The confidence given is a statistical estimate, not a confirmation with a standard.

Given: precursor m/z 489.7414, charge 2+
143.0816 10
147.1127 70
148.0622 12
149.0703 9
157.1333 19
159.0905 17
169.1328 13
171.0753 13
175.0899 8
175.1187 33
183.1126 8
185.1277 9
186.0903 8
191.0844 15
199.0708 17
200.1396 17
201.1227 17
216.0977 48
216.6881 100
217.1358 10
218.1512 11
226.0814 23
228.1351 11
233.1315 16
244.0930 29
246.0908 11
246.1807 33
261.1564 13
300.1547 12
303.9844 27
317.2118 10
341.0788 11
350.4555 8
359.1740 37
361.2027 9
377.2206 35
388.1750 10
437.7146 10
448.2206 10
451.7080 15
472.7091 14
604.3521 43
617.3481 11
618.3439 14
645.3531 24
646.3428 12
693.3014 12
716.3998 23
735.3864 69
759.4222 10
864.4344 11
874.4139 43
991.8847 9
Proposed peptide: NEMNIMVK
P(correct): 99%
Other contenders: n/a
Modifications: none
Chemical formula: C40H71N11O13S2
Theoretical neutral mass: 977.4674 Da
Mass error: +0.8 ppm
Matched intensity: 36%
Backbone bonds with an ion: 6 of 7
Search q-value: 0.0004
Source protein: Inositol monophosphatase 1 (IMPA1, P20456)
Measured neutral mass: 977.468 Da
Residues the ladder does not order: N4-I5
Peaks accounted for:
143.0816 10 unassigned
147.1127 70 y1
148.0622 12 unassigned
149.0703 9 unassigned
157.1333 19 unassigned
159.0905 17 unassigned
169.1328 13 unassigned
171.0753 13 unassigned
175.0899 8 unassigned
175.1187 33 unassigned
183.1126 8 unassigned
185.1277 9 unassigned
186.0903 8 unassigned
191.0844 15 unassigned
199.0708 17 unassigned
200.1396 17 unassigned
201.1227 17 unassigned
216.0977 48 a2
216.6881 100 unassigned
217.1358 10 unassigned
218.1512 11 unassigned
226.0814 23 b2-H2O
228.1351 11 unassigned
233.1315 16 unassigned
244.0930 29 b2
246.0908 11 unassigned
246.1807 33 y2
261.1564 13 unassigned
300.1547 12 unassigned
303.9844 27 unassigned
317.2118 10 unassigned
341.0788 11 unassigned
350.4555 8 unassigned
359.1740 37 int(MNI)
361.2027 9 unassigned
377.2206 35 y3
388.1750 10 unassigned
437.7146 10 unassigned
448.2206 10 unassigned
451.7080 15 unassigned
472.7091 14 unassigned
604.3521 43 y5
617.3481 11 unassigned
618.3439 14 unassigned
645.3531 24 unassigned
646.3428 12 unassigned
693.3014 12 unassigned
716.3998 23 unassigned
735.3864 69 y6
759.4222 10 unassigned
864.4344 11 y7
874.4139 43 unassigned
991.8847 9 unassigned

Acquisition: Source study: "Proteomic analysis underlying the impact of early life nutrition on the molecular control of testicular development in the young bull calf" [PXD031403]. Sample: Bos taurus. Recorded for this sample: material: testes parenchyma. The protease used was trypsin. Fragment spectra were generated by HCD and measured on Q Exactive.